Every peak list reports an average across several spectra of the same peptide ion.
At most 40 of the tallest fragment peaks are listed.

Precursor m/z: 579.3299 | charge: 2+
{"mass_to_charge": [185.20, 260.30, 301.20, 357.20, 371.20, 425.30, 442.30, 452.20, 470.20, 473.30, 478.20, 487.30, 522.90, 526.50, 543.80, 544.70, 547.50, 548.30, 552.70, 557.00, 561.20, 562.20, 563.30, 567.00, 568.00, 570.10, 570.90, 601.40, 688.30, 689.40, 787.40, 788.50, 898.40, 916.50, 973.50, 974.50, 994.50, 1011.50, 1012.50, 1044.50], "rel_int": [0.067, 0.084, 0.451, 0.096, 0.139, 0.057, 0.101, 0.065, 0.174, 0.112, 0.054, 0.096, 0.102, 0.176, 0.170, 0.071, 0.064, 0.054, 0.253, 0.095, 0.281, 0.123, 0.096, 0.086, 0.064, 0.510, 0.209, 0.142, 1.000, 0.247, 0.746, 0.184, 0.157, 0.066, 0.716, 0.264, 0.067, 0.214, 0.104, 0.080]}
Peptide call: IAGEVSQNVIK
Probability correct: 0.99
Other possibilities: n/a
Modifications: none
Calculated monoisotopic mass: 1156.6452 Da
Matched intensity: 75%
Bond coverage: 9 of 10
Protein match: Curved DNA-binding protein (cdb4, Q09184)
Taxon: Schizosaccharomyces pombe
Peak labels:
| m/z | ion |
|---|---|
| 260.30 | y(2) |
| 473.30 | y(4) |
| 601.40 | y(5) |
| 301.20 | y(5)²⁺ |
| 688.30 | y(6) |
| 787.40 | y(7) |
| 916.50 | y(8) |
| 973.50 | y(9) |
| 487.30 | y(9)²⁺ |
| 1044.50 | y(10) |
| 522.90 | y(10)²⁺ |
| 185.20 | b(2) |
| 371.20 | b(4) |
| 470.20 | b(5) |
| 898.40 | b(9) |
| 1011.50 | b(10) |
| 478.20 | y(9)-H2O²⁺ |
| 452.20 | b(5)-H2O |
| 994.50 | b(10)-NH3 |
| 570.10 | p-H2O²⁺ |
| 689.40 | y(6) 13C |
| 788.50 | y(7) 13C |
| 974.50 | y(9) 13C |
| 1012.50 | b(10) 13C |

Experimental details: Sampled organism(s): Schizosaccharomyces pombe. Dissociation method: CID. Fragment tolerance: 0.5 m/z.